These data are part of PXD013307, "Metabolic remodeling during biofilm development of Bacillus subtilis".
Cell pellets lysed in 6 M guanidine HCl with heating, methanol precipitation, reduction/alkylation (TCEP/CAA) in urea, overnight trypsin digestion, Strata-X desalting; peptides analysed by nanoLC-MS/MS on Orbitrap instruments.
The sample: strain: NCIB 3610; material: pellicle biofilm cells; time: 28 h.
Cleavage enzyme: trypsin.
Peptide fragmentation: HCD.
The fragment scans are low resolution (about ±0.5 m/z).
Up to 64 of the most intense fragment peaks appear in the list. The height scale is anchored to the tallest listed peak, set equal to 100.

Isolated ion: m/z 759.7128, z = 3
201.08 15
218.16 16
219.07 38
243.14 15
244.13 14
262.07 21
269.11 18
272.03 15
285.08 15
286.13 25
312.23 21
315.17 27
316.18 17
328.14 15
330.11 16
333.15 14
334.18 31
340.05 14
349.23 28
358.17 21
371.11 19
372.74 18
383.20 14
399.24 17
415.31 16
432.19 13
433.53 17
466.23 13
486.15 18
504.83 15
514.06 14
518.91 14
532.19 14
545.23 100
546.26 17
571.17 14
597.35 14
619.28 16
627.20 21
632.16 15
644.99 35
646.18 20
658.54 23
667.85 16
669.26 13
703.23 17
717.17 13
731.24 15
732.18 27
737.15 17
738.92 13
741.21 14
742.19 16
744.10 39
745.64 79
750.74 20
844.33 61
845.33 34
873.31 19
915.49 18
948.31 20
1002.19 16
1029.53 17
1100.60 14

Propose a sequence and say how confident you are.
M(ox)ADPTIVEEVM(ox)NAVSIPVMAK
How sure: very high, 99%
Not ruled out: none close

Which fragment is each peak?
218.16 [y2 +AK], 349.23 [y3 +M], 545.23 [y5 +PV], 658.54 [y6 +I], 745.64 [y7 +S], 844.33 [y8 +V], 1029.53 [y10 +NA], 703.23 [y13(2+) +EVM(ox)], 219.07 [b2 +M(ox)A], 334.18 [b3 +D], 532.19 [b5 +PT], 644.99 [b6 +I], 744.10 [b7 +V], 514.06 [b5-H2O], 627.20 [b6-H2O], 201.08 [b2-H2O or y2-NH3], 873.31 [b8 or y16(2+)], 915.49 [y9 or b17(2+)], 546.26 [y5 isotope], 845.33 [y8 isotope]

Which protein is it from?
Pyridoxal 5'-phosphate synthase subunit PdxS (pdxS, P37527), residues 61 to 81.

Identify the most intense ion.
That peak, m/z 545.23, is y5: the last 5 residues (PVMAK), charge 1+.